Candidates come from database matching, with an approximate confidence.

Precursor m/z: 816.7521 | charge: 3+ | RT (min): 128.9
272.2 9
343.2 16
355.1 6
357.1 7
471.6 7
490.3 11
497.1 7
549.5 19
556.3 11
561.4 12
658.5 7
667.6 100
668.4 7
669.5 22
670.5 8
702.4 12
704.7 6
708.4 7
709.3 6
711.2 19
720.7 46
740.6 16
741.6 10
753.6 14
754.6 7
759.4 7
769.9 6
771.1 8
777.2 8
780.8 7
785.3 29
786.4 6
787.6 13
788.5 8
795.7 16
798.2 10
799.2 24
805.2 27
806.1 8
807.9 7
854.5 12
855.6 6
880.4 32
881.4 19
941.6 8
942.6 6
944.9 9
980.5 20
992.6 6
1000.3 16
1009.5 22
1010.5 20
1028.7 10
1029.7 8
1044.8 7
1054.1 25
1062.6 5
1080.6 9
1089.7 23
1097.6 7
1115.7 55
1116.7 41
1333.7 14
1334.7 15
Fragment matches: 272.2 is y2 +PR, 343.2 is y3 +A, 490.3 is y4 +M(ox), 561.4 is y5 +A, 708.4 is y6 +F, 880.4 is y8 +GD, 1009.5 is y9 +E, 1333.7 is y12 +PQV, 667.6 is y12^2, 711.2 is y13^2 +S, 798.2 is y15^2 +SS, 556.3 is b3 +(tmt)-NVL, 669.5 is b4 +L, 740.6 is b5 +A, 854.5 is b6 +N, 941.6 is b7 +S, 1028.7 is b8 +S, 1115.7 is b9 +S, 720.7 is b12^2 +PQV, 785.3 is b13^2 +E, 944.9 is b16^2 +GDF, 992.6 is y9-NH3, 658.5 is y12-H2O^2, 1097.6 is b9-H2O, 670.5 is b4 M+1, 741.6 is b5 M+1, 855.6 is b6 M+1, 881.4 is y8 M+1, 942.6 is b7 M+1, 1029.7 is b8 M+1, 1116.7 is b9 M+1, 1334.7 is y12 M+1
Best candidate: (tmt)-NVLLANSSSPQVEGDFAM(ox)APR, 0.99
PTMs: a TMT 6/10/11-plex tag on the N-terminus and oxidation on M18
Precursor error: +1.1 ppm
Intensity explained: 62%
Bonds covered: 14 of 20
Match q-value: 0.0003
Protein: Protein angel homolog 1 (ANGEL1, Q9UNK9)
Residues: 30-50
Protein's organism: Homo sapiens
Observed mass: 2447.234 Da
Residues whose order the peaks leave open: N1-L3, P10-V12, G14-D15, P20-R21

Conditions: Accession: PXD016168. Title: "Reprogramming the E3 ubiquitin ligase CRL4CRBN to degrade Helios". Origin (species): Homo sapiens. Sample conditions: run type: fraction series; strain: Jurkat; material: cells; health: T-cell acute lymphoblastic leukemia cell line; time: 4 hours; tmt channels: vehicle (DMSO) x3, ALV1 1 µM, ALV2 1 µM; fraction: 13. The enzyme used for digestion was trypsin. Run on Orbitrap Fusion Lumos, fragmented with CID. Fragments were measured at unit resolution, so match them within 0.5 m/z.